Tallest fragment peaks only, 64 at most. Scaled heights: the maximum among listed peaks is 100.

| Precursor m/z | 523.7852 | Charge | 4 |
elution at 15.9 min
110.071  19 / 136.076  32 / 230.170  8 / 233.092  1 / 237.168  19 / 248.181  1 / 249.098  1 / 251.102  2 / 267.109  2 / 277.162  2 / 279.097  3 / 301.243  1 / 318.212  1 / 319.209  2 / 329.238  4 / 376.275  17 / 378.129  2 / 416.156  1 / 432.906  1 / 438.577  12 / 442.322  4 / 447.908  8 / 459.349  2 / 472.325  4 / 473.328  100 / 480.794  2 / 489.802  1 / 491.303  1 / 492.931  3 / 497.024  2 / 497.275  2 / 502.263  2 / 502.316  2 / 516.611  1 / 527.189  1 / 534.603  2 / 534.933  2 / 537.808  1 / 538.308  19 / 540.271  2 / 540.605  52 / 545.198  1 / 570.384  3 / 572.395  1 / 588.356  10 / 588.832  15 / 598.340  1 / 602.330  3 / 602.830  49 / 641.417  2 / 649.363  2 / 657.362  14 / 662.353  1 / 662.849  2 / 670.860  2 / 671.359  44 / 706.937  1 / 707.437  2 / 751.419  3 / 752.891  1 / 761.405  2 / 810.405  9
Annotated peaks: 110.071 H immonium, 136.076 Y immonium, 230.170 whole tag, 237.168 y2^2, 249.098 int. EH-18, 251.102 int. YD-28, 267.109 int. EH, 279.097 int. YD, 301.243 a1, 329.238 b1, 376.275 y1, 416.156 int. HYD, 442.322 b2, 447.908 b9^3, 473.328 y2, 480.794 b6^2, 502.263 b10^3, 538.308 b7^2, 540.605 b11^3, 545.198 int. DEHY, 570.384 b3, 588.356 y3, 602.830 b8^2, 641.417 b4, 662.353 b9-18^2, 662.849 b9-17^2, 671.359 b9^2, 751.419 y4, 752.891 b10^2, 810.405 b11^2
Putative peptide: (tmt)-VLQAYRDEHYDPK(tmt) (prob. 0.99)
Modifications: a TMT 6/10/11-plex tag on the N-terminus and a TMT 6/10/11-plex tag on K13
Molecular formula: C89[13C]8H148N22[15N]2O27
Precursor mass error: -1.8 ppm
Explained intensity: 82%
Backbone bonds with an ion: 11 of 12
Source protein: glutaryl-CoA dehydrogenase (ETF) (CTHT_0016680, G0S2B8)
Protein's organism: Chaetomium thermophilum
Measured neutral mass: 2091.112 Da
Order not shown by the fragments: Y5-R6

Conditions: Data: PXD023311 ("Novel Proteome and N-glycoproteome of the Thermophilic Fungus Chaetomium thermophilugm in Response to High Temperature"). Sample from Thermochaetoides thermophila. Proteolysis: trypsin. Data were collected with HCD fragmentation on Q Exactive Plus.